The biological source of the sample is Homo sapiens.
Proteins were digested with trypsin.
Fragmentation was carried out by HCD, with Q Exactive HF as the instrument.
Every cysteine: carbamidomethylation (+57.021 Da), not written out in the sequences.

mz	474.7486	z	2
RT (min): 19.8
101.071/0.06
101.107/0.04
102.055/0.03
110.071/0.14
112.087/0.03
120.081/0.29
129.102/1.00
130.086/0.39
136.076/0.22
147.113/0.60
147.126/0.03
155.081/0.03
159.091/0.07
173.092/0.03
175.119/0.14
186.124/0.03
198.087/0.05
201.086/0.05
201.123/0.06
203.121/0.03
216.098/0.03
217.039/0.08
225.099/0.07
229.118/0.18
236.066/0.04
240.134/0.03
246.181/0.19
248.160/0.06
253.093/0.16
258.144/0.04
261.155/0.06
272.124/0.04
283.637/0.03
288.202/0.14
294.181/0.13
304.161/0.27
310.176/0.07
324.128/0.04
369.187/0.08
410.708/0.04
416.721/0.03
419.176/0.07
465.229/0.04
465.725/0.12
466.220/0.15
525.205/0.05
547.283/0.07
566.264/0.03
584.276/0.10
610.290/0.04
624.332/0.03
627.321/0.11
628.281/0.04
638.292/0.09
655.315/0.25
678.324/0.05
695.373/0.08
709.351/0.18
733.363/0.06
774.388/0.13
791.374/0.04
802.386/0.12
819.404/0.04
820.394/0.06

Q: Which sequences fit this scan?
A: RPDNTAFK
Match confidence: high

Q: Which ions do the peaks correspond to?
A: 147.11 y1, 294.18 y2, 369.19 b3, 584.28 b5, 655.32 b6, 802.39 b7, 129.10 y1-18, 130.09 y1-17, 566.26 b5-18, 283.64 b5-18^2, 638.29 b6-17, 627.32 a6, 774.39 a7, 101.11 immonium K, 112.09 immonium R-17, 120.08 immonium F